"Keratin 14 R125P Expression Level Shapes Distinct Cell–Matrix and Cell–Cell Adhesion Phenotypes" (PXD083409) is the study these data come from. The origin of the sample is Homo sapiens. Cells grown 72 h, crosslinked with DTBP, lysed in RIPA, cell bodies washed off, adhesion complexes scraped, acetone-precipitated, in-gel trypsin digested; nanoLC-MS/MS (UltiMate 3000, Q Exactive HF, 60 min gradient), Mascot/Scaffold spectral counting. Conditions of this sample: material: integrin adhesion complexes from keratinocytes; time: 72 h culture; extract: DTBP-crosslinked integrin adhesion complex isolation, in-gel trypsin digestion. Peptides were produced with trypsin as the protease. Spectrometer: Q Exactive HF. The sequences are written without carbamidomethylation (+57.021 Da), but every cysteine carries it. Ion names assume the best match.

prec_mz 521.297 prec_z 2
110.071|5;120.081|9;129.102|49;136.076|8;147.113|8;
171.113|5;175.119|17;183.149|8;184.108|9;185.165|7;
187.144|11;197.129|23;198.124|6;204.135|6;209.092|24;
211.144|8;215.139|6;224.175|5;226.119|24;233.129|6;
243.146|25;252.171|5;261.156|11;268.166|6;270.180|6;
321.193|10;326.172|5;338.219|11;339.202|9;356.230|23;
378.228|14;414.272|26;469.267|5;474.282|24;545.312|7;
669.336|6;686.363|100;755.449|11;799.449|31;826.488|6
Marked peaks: y1 +R = 175.119; y3 +LW = 474.282; y5 +PD = 686.363; y6 +L = 799.449; b2 +NK = 243.146; b3 +L = 356.230; y5-NH3 = 669.336; b2-NH3 = 226.119; b3-H2O = 338.219; b3-NH3 = 339.202; internal LP-CO = 183.149; internal LP = 211.144; internal LPD = 326.172
Possible identities: {"NKLPDLWR": 0.98}
Calculated mass: 1040.5767 Da
Explained intensity: 50%
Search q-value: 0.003
Protein: Laminin subunit alpha-3 (LAMA3, Q16787)
Taxon: Homo sapiens
Order not fixed by the main ion series: N1-K2, P4-D5, L6-W7